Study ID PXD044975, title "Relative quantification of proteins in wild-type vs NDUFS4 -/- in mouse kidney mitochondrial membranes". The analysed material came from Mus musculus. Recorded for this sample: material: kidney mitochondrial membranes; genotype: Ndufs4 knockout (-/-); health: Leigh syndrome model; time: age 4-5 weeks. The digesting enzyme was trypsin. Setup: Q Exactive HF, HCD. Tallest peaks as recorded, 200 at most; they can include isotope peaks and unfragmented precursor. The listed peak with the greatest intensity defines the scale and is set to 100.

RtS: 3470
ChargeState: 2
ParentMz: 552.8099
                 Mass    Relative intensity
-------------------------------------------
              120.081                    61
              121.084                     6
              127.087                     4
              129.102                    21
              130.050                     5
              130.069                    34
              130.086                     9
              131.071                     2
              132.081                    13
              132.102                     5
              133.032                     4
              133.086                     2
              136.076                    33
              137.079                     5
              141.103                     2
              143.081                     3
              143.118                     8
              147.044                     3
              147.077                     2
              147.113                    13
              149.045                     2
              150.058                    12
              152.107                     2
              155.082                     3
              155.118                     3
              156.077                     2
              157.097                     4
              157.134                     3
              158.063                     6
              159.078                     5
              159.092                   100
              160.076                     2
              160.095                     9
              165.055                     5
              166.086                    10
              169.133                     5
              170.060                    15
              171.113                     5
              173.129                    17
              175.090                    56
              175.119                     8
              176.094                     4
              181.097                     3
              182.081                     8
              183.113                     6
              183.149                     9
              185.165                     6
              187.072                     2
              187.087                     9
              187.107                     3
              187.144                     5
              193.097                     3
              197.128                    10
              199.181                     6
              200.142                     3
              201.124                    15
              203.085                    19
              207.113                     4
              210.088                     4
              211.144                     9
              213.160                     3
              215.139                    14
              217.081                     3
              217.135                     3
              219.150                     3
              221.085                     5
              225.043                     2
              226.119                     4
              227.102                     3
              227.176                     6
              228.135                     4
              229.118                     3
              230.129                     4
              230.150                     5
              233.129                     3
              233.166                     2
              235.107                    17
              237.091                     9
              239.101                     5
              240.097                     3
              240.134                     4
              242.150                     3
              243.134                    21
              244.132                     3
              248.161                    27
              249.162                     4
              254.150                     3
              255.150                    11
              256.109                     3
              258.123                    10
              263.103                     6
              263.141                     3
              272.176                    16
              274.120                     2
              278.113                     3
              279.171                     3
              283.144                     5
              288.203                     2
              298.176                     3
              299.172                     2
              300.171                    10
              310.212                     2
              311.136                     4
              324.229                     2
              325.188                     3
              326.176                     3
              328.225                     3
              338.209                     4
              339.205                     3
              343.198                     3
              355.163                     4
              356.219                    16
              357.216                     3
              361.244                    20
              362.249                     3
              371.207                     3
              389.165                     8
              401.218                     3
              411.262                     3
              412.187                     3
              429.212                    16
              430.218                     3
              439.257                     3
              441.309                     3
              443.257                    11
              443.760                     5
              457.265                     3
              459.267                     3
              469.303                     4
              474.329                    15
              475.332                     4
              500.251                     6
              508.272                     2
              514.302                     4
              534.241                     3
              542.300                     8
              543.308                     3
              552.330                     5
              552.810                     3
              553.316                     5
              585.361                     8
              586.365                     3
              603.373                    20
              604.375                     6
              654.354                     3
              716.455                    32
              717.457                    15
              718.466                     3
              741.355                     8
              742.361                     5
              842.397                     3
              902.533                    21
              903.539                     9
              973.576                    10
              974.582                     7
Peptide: MAWLEILTK - 99%
Mods: none; Formula: C52H85N11O13S; Explained intensity: 44%; Bond coverage: 8 of 8; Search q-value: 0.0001; Protein: Solute carrier family 12 member 1 (Slc12a1, P55014); Location: 1067-1075; Protein's organism: Mus musculus; Neutral mass: 1103.605 Da; Peptide ends: one end was not made by the enzyme; Residues the ladder does not order: none
Interpreted peaks: Imm-W 159.092 | a2 175.090 | y6 716.455 | y2 248.161 | y7 902.533 | y1-H2O 129.102 | y3 361.244 | y5 603.373 | b2 203.085 | int WLE 429.212 | int LEI 356.219 | y6 iso1 717.457 | y4 474.329 | y1 147.113 | y7-NH3(2+) 443.257 | y8 973.576 | y7 iso1 903.539 | Imm-W iso1 160.095 | y1-NH3 130.086 | b3 389.165 | int WLEI 542.300 | y5-H2O 585.361 | y8 iso1 974.582 | int AWLE 500.251 | y5 iso1 604.375 | y2-H2O 230.150 | y7-NH3(2+) iso1 443.760 | int LEI-H2O 338.209 | y4 iso1 475.332 | y2 iso1 249.162 | a2 iso1 176.094 | int LEIL 469.303 | int EILT 457.265 | y3 iso1 362.249 | int AWL 371.207 | int WLE iso1 430.218 | y5-H2O iso1 586.365 | int ILT 328.225 | y6 iso2 718.466 | prec(2+) 552.810 | int WLEI iso1 543.308 | int ILT-H2O 310.212